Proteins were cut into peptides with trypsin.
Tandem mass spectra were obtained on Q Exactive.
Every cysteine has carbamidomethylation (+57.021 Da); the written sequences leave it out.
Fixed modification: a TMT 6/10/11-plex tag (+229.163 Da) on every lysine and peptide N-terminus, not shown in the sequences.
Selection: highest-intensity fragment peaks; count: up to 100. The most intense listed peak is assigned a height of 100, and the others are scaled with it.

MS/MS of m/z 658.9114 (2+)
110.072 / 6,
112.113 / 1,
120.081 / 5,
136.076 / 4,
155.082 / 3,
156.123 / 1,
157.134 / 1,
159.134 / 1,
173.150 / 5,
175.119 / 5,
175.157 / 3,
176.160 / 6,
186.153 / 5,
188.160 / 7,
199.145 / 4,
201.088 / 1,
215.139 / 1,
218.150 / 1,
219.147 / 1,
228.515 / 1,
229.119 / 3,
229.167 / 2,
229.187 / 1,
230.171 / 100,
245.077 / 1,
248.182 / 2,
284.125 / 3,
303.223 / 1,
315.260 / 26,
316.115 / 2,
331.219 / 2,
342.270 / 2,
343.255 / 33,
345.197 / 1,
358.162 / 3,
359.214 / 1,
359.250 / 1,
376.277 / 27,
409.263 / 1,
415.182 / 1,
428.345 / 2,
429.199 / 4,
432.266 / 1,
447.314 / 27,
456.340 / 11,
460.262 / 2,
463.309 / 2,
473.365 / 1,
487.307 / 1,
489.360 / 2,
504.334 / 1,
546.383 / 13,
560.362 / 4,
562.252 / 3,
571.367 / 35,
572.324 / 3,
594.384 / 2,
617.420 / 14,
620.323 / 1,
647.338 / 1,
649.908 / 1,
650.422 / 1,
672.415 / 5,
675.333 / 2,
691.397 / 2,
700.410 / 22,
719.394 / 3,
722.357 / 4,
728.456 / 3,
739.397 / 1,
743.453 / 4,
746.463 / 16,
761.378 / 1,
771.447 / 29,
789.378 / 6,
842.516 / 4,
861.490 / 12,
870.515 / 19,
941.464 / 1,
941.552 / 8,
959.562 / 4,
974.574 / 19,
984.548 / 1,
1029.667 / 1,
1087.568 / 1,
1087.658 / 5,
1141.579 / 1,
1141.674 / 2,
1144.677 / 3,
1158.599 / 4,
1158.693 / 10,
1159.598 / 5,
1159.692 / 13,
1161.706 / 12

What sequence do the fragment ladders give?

The neutral mass calculated from the precursor m/z 658.9114 and charge 2+ is 1315.808 Da.

The y series goes from the C-terminus, and its starting value is water plus a proton (19.018):
y1 376.277: +357.259 = K(+229.16)
y2 447.314: +71.037 = A
y3 546.383: +99.069 = V
y4 617.420: +71.037 = A
y5 746.463: +129.043 = E
y6 861.490: +115.027 = D
y7 974.574: +113.084 = L/I
MH+ minus the last y ion: 342.24 = L/I with the terminal +229.16

b fragments, read from the N-terminus, starting with one proton (1.007):
b1 343.255: +342.248 = L/I with the terminal +229.16
b2 456.340: +113.085 = L/I
b3 571.367: +115.027 = D
b4 700.410: +129.043 = E
b5 771.447: +71.037 = A
b6 870.515: +99.068 = V
b7 941.552: +71.037 = A
Going from the last b ion to the whole peptide (MH+ minus water): 357.25 = K(+229.16)

Spectrum assigned to ILDEAVAK (calc. 1315.812 Da). Note that the steps do not separate L from I.

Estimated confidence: confident
Ion assignments:
internal EA	201.088
internal LD	229.119
tag ion	230.171
internal DE	245.077
a1	315.260
internal DEA	316.115
b1	343.255
internal LDE	358.162
y1-NH3	359.250
y1	376.277
internal DEAV	415.182
a2	428.345
internal LDEA	429.199
y2	447.314
b2	456.340
y3	546.383
b3	571.367
y4	617.420
parent-H2O++	649.908
a4	672.415
b4	700.410
y5-H2O	728.456
a5	743.453
y5	746.463
b5	771.447
a6	842.516
y6	861.490
b6	870.515
b7	941.552
y7	974.574